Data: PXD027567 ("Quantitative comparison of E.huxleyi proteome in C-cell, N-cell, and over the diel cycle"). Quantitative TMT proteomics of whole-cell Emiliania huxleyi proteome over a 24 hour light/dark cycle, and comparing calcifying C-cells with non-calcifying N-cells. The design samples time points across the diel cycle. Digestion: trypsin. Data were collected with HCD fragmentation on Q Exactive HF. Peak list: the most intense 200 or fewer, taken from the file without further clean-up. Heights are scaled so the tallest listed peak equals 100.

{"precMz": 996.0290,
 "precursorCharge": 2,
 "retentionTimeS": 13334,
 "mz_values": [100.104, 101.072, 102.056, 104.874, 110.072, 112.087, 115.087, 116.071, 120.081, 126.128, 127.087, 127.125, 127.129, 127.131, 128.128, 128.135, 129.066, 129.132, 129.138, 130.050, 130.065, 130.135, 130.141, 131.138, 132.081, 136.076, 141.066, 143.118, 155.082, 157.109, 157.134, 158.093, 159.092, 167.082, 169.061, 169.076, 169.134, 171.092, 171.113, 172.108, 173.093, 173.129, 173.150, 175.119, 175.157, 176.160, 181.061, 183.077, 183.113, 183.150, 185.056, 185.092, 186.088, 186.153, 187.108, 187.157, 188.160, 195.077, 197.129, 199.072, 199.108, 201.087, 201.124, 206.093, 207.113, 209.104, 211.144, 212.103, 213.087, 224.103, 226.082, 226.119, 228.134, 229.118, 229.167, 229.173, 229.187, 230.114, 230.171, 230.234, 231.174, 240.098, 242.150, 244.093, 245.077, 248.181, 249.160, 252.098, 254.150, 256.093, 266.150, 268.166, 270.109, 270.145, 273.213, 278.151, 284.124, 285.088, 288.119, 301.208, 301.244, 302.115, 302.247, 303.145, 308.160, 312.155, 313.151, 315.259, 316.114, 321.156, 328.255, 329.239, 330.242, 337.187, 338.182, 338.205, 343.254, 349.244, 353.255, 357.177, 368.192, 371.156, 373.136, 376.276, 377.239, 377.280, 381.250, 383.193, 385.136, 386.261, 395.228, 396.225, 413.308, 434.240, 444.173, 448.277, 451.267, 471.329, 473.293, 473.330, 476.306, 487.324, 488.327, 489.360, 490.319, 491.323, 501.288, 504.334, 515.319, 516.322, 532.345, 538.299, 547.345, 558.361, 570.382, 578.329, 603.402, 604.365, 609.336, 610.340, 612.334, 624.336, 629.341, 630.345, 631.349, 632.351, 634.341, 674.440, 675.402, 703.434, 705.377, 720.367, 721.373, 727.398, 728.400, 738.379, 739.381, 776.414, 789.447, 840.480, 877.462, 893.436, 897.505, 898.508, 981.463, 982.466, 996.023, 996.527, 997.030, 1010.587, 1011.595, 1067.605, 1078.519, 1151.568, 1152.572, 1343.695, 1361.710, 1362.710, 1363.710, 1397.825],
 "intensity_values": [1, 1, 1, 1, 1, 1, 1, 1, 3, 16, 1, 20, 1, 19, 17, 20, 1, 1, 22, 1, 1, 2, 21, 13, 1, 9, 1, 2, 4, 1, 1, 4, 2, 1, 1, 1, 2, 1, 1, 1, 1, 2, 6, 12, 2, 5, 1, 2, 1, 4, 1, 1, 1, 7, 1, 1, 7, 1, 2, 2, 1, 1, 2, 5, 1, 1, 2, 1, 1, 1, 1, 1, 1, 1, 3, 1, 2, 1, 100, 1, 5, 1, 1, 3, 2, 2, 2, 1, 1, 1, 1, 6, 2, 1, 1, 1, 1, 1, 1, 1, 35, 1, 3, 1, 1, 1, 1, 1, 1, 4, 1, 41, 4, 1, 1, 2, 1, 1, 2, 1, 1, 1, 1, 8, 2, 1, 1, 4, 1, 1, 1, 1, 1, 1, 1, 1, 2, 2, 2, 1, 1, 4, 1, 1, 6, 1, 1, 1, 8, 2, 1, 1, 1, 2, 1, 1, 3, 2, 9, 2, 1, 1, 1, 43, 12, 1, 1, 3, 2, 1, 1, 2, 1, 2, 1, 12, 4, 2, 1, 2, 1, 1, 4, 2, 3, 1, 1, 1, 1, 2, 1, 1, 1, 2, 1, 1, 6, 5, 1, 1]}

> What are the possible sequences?
[+229.1629]-VWDPLGLGADEASLYR, probability 0.99

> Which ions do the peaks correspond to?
{"101.072": "int(GA-CO)", "102.056": "E immonium", "112.087": "R-NH3 immonium", "126.128": "tag reporter", "127.125": "tag reporter", "127.129": "tag reporter", "127.131": "tag reporter", "128.128": "tag reporter", "128.135": "tag reporter", "129.066": "int(GA)", "129.132": "tag reporter", "129.138": "tag reporter", "130.135": "tag reporter", "130.141": "tag reporter", "131.138": "tag reporter", "136.076": "Y immonium", "143.118": "int(LG-CO)", "157.109": "y1-H2O", "158.093": "y1-NH3", "159.092": "W immonium", "171.113": "int(LG)", "173.093": "int(EA-CO)", "173.129": "int(SL-CO)", "175.119": "y1", "183.077": "int(EA-H2O)", "183.113": "int(SL-H2O)", "183.150": "int(PL-CO)", "185.092": "int(DP-CO)", "201.087": "int(EA)", "201.124": "int(SL)", "211.144": "int(PL)", "213.087": "int(DP)", "228.134": "int(GLG)", "230.171": "whole tag", "231.174": "whole tag M+1", "242.150": "int(LGA)", "244.093": "int(GAD)", "245.077": "int(DE)", "268.166": "int(PLG)", "270.109": "int(EAS-H2O)", "288.119": "int(EAS)", "301.244": "a1", "302.115": "int(WD)", "302.247": "a1 M+1", "316.114": "int(ADE)", "321.156": "y2-NH3", "329.239": "b1", "330.242": "b1 M+1", "338.182": "y2", "357.177": "int(LGAD)", "373.136": "int(GADE)", "381.250": "int(PLGL)", "383.193": "int(DPLG)", "434.240": "y3-NH3", "451.267": "y3", "487.324": "a2", "488.327": "a2 M+1", "515.319": "b2", "516.322": "b2 M+1", "538.299": "y4", "609.336": "y5", "610.340": "y5 M+1", "612.334": "b3-H2O", "630.345": "b3", "631.349": "b3 M+1", "632.351": "b3 M+2", "720.367": "y6-H2O", "721.373": "y6-H2O M+1", "727.398": "b4", "728.400": "b4 M+1", "738.379": "y6", "739.381": "y6 M+1", "840.480": "b5", "897.505": "b6", "898.508": "b6 M+1", "981.463": "y9", "982.466": "y9 M+1", "996.023": "parent^2", "996.527": "parent^2 M+1", "997.030": "parent^2 M+2", "1010.587": "b7", "1011.595": "b7 M+1", "1067.605": "b8", "1151.568": "y11", "1152.572": "y11 M+1", "1343.695": "y13-H2O", "1361.710": "y13", "1362.710": "y13 M+1", "1363.710": "y13 M+2"}